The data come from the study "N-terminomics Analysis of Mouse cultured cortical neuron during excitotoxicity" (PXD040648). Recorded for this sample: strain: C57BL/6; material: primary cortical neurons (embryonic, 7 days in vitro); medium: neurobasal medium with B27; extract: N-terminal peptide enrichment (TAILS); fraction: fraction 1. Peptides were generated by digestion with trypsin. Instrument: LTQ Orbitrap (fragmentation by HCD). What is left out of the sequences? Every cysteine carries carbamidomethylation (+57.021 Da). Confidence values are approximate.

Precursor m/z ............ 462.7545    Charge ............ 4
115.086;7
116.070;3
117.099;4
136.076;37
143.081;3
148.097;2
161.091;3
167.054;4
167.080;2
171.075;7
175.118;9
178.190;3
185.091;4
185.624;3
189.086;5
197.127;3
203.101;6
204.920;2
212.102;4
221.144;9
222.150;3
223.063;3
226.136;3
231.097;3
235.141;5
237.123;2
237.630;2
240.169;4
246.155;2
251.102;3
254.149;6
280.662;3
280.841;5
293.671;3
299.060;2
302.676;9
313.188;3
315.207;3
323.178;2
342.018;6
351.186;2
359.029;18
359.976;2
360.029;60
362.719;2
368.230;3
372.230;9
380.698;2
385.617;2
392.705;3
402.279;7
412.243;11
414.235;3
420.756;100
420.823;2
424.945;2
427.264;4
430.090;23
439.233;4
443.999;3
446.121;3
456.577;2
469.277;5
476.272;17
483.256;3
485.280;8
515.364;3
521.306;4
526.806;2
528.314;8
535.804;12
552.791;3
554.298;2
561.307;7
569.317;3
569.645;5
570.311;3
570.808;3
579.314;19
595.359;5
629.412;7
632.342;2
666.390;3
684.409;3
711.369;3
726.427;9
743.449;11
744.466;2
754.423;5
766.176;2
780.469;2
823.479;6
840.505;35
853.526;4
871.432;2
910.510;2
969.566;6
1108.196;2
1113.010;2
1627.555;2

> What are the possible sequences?
- [Dimethyl]-NK[Dimethyl]QTYSTEPNNLK[Dimethyl]AR: 90%

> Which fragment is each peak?
175.12 y1, 246.16 y2, 402.28 y3, 515.36 y4, 629.41 y5, 315.21 y5²⁺, 743.45 y6, 372.23 y6²⁺, 840.51 y7, 420.76 y7²⁺, 280.84 y7³⁺, 969.57 y8, 485.28 y8²⁺, 535.80 y9²⁺, 579.31 y10²⁺, 711.37 y12²⁺, 569.32 y14³⁺, 143.08 b1, 427.26 b3, 528.31 b4, 726.43 y6-NH3, 823.48 y7-NH3, 412.24 y7-NH3²⁺, 476.27 y8-H2O²⁺, 526.81 y9-H2O²⁺, 570.31 y10-H2O²⁺, 570.81 y10-NH3²⁺, 380.70 b6-H2O²⁺, 115.09 a1, 161.09 internal ST-CO, 171.08 internal ST-H2O, 189.09 internal ST, 203.10 internal TE-CO, 212.10 internal PN, 231.10 internal TE, 251.10 internal YS, 595.36 internal PNNLK[Dimethyl], 666.39 internal PNNLK[Dimethyl]A, 136.08 immonium Y